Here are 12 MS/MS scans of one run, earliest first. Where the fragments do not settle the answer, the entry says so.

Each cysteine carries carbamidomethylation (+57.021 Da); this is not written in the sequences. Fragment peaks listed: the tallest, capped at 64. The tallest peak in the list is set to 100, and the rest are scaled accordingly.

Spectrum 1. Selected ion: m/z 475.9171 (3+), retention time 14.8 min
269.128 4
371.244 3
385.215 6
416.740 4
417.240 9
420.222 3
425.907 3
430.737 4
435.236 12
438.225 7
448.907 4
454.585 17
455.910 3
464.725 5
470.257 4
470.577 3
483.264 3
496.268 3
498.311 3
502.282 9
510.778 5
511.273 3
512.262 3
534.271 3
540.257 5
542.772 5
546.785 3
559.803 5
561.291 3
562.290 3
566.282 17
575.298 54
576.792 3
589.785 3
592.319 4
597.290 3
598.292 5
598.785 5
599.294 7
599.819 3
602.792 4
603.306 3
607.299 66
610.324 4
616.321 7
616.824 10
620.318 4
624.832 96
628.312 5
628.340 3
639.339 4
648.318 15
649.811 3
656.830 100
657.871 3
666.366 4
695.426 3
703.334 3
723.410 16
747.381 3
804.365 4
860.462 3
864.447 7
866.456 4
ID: IVERPQHMLM(ox)R
Conf.: probable, 95%
Elemental formula: C60H104N20O16S2 | Order taken from the database: P5-Q6, L9-R11
Identified fragments:
435.236	y3
566.282	y4
703.334	y5
464.725	y7++
542.772	y8++
607.299	y9++
656.830	y10++
438.225	y10+++
723.410	b6
860.462	b7
430.737	b7++
639.339	y5-CH4SO
864.447	y7-CH4SO
510.778	y8-CH4SO++
534.271	y8-NH3++
575.298	y9-CH4SO++
598.292	y9-H2O++
598.785	y9-NH3++
624.832	y10-CH4SO++
648.318	y10-NH3++
454.585	p-CH4SO+++
385.215	int. VER

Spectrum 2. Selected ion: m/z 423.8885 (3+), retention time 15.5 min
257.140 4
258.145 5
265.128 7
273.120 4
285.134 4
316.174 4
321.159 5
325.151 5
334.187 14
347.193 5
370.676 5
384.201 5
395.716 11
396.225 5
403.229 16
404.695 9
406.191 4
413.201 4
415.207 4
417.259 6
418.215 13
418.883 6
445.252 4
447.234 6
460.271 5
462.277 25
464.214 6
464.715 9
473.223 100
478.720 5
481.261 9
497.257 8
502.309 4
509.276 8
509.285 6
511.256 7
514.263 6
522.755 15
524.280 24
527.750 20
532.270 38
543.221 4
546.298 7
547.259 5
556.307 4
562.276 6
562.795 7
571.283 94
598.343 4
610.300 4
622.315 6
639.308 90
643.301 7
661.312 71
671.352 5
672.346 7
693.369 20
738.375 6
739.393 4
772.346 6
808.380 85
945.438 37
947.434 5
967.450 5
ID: KPVHFEEIDR
Conf.: confident, 99%
Elemental formula: C57H88N16O17 | Order taken from the database: I8-R10
Identified fragments:
403.229	y3
532.270	y4
661.312	y5
808.380	y6
404.695	y6++
945.438	y7
473.223	y7++
522.755	y8++
571.283	y9++
462.277	b4
273.120	y2-NH3
514.263	y4-H2O
643.301	y5-H2O
464.214	y7-H2O++
562.276	y9-H2O++
445.252	b4-NH3
418.215	p-NH3+++
257.140	int. HF-CO
285.134	int. HF
334.187	int. PVH
384.201	int. VHF
543.221	int. HFEE
610.300	int. PVHFE

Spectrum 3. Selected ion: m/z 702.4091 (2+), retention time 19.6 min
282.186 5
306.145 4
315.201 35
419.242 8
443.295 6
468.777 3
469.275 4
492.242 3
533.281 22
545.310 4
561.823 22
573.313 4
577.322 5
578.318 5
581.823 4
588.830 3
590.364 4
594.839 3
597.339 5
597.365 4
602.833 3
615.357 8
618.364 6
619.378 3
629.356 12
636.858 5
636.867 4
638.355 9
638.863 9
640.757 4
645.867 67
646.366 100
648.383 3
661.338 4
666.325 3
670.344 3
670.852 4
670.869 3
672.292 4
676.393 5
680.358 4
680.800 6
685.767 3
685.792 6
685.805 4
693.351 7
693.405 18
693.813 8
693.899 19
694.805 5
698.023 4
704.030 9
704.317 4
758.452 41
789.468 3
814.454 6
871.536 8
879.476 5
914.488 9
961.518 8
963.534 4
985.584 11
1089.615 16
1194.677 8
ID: IPAHNIPAFKPAK
Conf.: confident, 99%
Elemental formula: C67H106N18O15 | Order taken from the database: P7-A8, P11-A12
Identified fragments:
315.201	y3
443.295	y4
590.364	y5
758.452	y7
871.536	y8
985.584	y9
561.823	y10++
597.339	y11++
645.867	y12++
419.242	b4
533.281	b5
646.366	b6
814.454	b8
961.518	b9
1089.615	b10
545.310	b10++
629.356	b12++
588.830	y11-NH3++
693.405	p-H2O++
693.899	p-NH3++

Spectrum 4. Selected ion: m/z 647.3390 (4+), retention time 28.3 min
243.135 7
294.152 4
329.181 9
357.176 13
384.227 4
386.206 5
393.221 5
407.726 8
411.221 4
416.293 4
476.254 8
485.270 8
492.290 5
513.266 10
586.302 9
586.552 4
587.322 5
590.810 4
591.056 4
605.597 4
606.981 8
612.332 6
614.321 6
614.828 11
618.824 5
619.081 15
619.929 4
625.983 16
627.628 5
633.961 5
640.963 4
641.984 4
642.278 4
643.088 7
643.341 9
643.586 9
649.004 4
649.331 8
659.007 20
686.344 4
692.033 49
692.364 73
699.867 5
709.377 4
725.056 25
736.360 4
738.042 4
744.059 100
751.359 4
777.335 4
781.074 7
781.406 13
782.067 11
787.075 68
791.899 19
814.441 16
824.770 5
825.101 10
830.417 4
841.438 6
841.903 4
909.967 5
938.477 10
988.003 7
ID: GGLEGVVVGHVLTCEKHPDADRLK
Conf.: confident, 99%
Elemental formula: C111H184N34O35S | Order taken from the database: L12-K16, P18-D21, R22-K24
Identified fragments:
416.293	y3
814.441	y7
407.726	y7++
476.254	y8++
791.899	y13++
841.438	y14++
909.967	y15++
606.981	y15+++
938.477	y16++
625.983	y16+++
988.003	y17++
659.007	y17+++
692.033	y18+++
725.056	y19+++
744.059	y20+++
787.075	y21+++
824.770	y22+++
357.176	b4
513.266	b6
612.332	b7
329.181	a4
485.270	a6
643.088	p-NH3++++
243.135	int. LE
393.221	int. VVGH
643.341	p-NH3++++ M+1
643.586	p-NH3++++ M+2
692.364	y18+++ M+1
825.101	y22+++ M+1

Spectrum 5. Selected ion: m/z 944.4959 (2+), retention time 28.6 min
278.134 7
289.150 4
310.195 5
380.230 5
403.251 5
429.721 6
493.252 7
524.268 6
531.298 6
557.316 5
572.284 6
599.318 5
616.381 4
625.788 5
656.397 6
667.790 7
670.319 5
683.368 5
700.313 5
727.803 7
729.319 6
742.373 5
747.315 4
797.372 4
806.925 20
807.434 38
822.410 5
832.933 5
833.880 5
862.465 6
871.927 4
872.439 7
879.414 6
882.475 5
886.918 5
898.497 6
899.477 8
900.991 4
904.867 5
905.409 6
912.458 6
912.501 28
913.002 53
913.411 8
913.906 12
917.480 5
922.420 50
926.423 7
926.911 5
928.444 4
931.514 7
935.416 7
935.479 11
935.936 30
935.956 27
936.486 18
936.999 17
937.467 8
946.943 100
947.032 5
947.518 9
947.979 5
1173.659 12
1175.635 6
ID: M(ox)KPNTQQLSDLTIQVR
Conf.: possible, 60%
Alternatives: another sequence or form - possible, 40%
Identified fragments:
616.381	y5
931.514	y8
806.925	y14++
862.465	y15-NH3++
912.501	p-CH4SO++
935.479	p-H2O++
913.002	p-CH4SO++ M+1

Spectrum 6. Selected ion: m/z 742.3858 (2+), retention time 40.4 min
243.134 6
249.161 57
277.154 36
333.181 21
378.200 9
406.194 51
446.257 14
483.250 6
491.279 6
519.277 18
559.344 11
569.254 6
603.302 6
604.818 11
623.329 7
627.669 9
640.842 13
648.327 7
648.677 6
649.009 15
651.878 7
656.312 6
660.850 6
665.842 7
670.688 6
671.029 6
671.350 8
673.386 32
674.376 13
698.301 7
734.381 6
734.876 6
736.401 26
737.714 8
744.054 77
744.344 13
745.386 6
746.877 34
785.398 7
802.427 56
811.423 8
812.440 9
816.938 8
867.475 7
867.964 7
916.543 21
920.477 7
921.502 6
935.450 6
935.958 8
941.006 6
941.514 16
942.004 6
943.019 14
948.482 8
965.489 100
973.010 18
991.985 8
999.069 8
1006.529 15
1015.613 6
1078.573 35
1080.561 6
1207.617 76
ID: YIELYENILGEK
Conf.: likely, 65%
Alternatives: YIELYENIIGEK - unlikely, 30%
The sequence fits with Ile and with Leu.
Identified fragments (top candidate):
333.181	y3
446.257	y4
559.344	y5
673.386	y6
802.427	y7
965.489	y8
483.250	y8++
1078.573	y9
1207.617	y10
660.850	y11++
277.154	b2
406.194	b3
519.277	b4
785.398	y7-NH3
249.161	a2
378.200	a3
243.134	int. IE

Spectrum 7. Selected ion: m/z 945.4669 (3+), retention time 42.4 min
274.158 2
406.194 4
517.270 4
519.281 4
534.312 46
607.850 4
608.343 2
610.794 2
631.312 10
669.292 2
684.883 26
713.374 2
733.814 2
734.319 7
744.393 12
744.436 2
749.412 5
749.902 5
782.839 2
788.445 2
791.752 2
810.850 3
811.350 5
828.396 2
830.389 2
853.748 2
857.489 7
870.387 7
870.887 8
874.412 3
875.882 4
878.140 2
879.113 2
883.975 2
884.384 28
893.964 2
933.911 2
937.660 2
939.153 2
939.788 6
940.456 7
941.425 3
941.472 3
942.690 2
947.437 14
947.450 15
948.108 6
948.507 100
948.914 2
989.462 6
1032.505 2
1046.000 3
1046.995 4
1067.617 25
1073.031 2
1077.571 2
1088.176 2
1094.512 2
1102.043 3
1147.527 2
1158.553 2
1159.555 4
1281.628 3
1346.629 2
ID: LYELDGYGHGMTEPAFPLLVNEVNR
Conf.: probable, 85%
Alternatives: another sequence or form - unlikely, 15%
Elemental formula: C128H192N32O39S | Order taken from the database: L1-E3, D5-H9, G10-T12, P14-V20, E22-R25
Identified fragments:
517.270	y4
631.312	y5
684.883	y12++
749.412	y13++
893.964	y16++
1158.553	y21++
406.194	b3
519.281	b4
669.292	b12++
733.814	b13++
1159.555	b21++
939.788	p-NH3+++

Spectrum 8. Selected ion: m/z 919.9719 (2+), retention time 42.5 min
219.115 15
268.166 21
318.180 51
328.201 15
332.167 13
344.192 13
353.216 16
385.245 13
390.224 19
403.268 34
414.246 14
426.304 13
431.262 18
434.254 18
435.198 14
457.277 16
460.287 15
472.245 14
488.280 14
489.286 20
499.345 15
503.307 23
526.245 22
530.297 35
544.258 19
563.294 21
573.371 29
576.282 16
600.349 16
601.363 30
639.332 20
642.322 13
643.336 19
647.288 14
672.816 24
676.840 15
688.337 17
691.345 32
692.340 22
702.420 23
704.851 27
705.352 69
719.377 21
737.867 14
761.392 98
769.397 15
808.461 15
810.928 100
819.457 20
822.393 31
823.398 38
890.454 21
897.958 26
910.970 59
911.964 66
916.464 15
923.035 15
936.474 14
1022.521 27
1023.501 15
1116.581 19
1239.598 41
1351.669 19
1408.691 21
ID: FAVLGLTDSLMQEMRK
Conf.: confident, 99%
Elemental formula: C80H135N21O24S2 | Order taken from the database: F1-A2, S9-L10, M14-K16
Identified fragments:
434.254	y3
563.294	y4
691.345	y5
822.393	y6
1022.521	y8
1351.669	y11
1408.691	y12
704.851	y12++
761.392	y13++
810.928	y14++
219.115	b2
318.180	b3
431.262	b4
488.280	b5
601.363	b6
702.420	b7
403.268	a4
573.371	a6
910.970	p-H2O++
385.245	int. LGLT

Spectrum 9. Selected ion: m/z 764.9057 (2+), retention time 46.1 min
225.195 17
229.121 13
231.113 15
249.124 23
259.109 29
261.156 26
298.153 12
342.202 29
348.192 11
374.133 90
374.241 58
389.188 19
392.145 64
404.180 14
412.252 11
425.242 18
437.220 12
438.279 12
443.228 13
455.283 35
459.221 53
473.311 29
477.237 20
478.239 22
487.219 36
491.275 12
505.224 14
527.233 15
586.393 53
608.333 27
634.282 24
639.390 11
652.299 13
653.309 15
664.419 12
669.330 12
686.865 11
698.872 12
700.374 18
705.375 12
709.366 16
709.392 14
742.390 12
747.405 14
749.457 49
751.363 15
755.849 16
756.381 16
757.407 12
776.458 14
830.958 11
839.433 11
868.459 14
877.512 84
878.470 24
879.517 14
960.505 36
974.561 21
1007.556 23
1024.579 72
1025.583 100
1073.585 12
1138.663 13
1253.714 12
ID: EFDIFQYLVLNK
Conf.: confident, 99%
Elemental formula: C74H109N15O20 | Order taken from the database: F2-D3, N11-K12
Identified fragments:
261.156	y2
374.241	y3
473.311	y4
586.393	y5
749.457	y6
877.512	y7
1024.579	y8
700.374	y11++
392.145	b3
505.224	b4
652.299	b5
1007.556	y8-NH3
259.109	b2-H2O
374.133	b3-H2O
487.219	b4-H2O
634.282	b5-H2O
249.124	a2
477.237	a4
756.381	p-NH3++

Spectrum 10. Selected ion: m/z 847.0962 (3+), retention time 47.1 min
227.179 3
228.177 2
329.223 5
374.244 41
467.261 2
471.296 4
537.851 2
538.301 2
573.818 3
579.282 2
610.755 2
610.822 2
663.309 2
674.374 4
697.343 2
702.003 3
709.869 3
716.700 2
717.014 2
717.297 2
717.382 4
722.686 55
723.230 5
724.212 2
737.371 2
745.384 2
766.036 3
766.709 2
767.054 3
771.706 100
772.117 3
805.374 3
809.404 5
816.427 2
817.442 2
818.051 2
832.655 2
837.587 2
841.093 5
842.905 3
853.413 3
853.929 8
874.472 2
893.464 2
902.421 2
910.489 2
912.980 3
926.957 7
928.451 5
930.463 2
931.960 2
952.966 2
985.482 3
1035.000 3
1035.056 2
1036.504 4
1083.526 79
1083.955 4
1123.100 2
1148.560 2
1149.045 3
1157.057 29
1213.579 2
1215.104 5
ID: ILFPTDFSEAATNAFVHALEFAK
Conf.: probable, 90%
Elemental formula: C120H175N27O34 | Order taken from the database: T5-D6, F7-E9, A11-K23
Identified fragments:
709.869	y13++
745.384	y14++
926.957	y17++
1035.000	y19++
1083.526	y20++
722.686	y20+++
1157.057	y21++
771.706	y21+++
809.404	y22+++
227.179	b2
374.244	b3
471.296	b4
1148.560	y21-NH3++
816.427	b7-H2O
841.093	p-H2O+++

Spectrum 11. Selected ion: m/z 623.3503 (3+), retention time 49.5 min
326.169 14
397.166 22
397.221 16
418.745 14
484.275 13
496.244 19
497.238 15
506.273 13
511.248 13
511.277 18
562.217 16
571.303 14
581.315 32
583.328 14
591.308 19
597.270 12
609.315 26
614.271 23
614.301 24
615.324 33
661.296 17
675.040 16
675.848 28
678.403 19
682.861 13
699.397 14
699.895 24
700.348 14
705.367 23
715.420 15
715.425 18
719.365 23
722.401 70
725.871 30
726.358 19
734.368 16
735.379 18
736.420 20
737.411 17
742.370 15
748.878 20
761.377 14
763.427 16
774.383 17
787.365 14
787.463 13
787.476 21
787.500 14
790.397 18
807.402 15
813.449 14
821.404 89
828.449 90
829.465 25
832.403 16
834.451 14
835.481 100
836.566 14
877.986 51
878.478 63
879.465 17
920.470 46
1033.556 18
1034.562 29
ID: IVMQHLLIVSDDMIIK
Conf.: confident, 99%
Elemental formula: C84H146N20O23S2 | Order taken from the database: M3-H5, M13-K16
Identified fragments:
734.368	y6
821.404	y7
920.470	y8
1033.556	y9
828.449	y14++
877.986	y15++
609.315	b5
722.401	b6
835.481	b7
682.861	b12++
591.308	b5-H2O
705.367	b6-NH3
397.166	int. MQH

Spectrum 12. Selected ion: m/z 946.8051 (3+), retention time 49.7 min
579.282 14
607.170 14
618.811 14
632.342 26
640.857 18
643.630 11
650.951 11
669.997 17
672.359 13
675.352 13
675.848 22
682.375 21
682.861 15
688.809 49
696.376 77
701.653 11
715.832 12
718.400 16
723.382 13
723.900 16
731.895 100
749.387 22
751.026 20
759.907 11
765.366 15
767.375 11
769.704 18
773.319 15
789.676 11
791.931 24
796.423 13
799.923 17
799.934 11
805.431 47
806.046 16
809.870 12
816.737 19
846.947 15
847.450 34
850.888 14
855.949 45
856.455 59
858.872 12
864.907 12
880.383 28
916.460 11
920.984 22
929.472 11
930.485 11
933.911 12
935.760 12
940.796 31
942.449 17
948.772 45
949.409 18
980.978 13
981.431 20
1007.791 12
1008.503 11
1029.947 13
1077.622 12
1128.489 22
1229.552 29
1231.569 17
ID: IIEVHIGTLTADQAFTFTDWTAEMK
Conf.: probable, 90%
Elemental formula: C129H196N30O40S | Order taken from the database: I1-T10, A11-D12, T21-K25
Identified fragments:
579.282	y5
765.366	y6
880.383	y7
981.431	y8
1128.489	y9
1229.552	y10
688.809	y11++
1077.622	b10
632.342	b12++
696.376	b13++
731.895	b14++
805.431	b15++
855.949	b16++
723.382	b14-NH3++
796.423	b15-H2O++
846.947	b16-H2O++
847.450	b16-NH3++
920.984	b17-NH3++
940.796	p-H2O+++
856.455	b16++ M+1

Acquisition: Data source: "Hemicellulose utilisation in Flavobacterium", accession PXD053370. organism=Flavobacterium sp. F52. Sample details: material: whole cells; medium: minimal A medium with glucose. Cleavage enzyme: trypsin. Data acquired on Orbitrap Fusion.